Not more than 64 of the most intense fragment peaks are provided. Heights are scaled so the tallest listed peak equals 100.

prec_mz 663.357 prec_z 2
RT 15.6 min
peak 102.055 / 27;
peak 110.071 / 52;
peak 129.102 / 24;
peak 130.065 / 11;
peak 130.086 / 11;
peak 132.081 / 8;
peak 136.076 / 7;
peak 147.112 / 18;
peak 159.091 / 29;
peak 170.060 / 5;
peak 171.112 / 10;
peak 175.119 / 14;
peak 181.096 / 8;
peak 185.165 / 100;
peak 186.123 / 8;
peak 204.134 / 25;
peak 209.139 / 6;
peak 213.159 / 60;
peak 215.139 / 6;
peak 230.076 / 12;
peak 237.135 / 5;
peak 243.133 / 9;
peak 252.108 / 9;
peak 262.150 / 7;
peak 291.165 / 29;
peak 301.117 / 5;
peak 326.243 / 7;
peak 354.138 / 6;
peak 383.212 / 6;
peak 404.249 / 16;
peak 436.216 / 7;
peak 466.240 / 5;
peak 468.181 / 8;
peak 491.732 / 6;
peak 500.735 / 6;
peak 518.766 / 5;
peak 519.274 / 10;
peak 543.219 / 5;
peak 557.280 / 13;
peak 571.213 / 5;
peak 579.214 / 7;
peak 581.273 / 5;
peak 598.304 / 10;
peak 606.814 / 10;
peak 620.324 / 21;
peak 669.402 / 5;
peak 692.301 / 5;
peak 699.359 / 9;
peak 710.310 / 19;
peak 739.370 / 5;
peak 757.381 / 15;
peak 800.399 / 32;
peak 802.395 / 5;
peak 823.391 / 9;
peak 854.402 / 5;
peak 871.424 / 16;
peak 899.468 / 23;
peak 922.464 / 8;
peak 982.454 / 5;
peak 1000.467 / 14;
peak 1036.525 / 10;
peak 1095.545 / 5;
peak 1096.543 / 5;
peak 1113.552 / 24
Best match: IVLENHTDISGK
Chance of being right: 99%
PTMs: none | Bonds covered: 11 of 11 | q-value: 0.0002 | Residues the ladder does not order: none
Identified fragments:
Imm-E	102.055
Imm-H	110.071
y1-H2O	129.102
y1-NH3	130.086
y1	147.112
a2	185.165
y2-H2O	186.123
y2	204.134
b2	213.159
internal LE-CO	215.139
internal LE	243.133
internal NH	252.108
y3	291.165
b3	326.243
internal HTD	354.138
y4	404.249
y8++	436.216
internal NHTD	468.181
y9-H2O++	491.732
y9++	500.735
y5	519.274
y10++	557.280
y11-NH3++	598.304
y11++	606.814
y6	620.324
y7-H2O	739.370
y7	757.381
y8-NH3	854.402
y8	871.424
b8	922.464
y9-H2O	982.454
y9	1000.467
y10-H2O	1095.545
y10-H2O iso1	1096.543
y10	1113.552
Probable second peptide in the scan: WTDNAEPTEDSSDYHVTTSQHAR, charge 4, m/z 662.54; its peaks: y1 175.119, y3 383.212, y7 800.399, y8 899.468, y9 1036.525

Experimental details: The digest was prepared with trypsin. The experiment used HCD for fragmentation.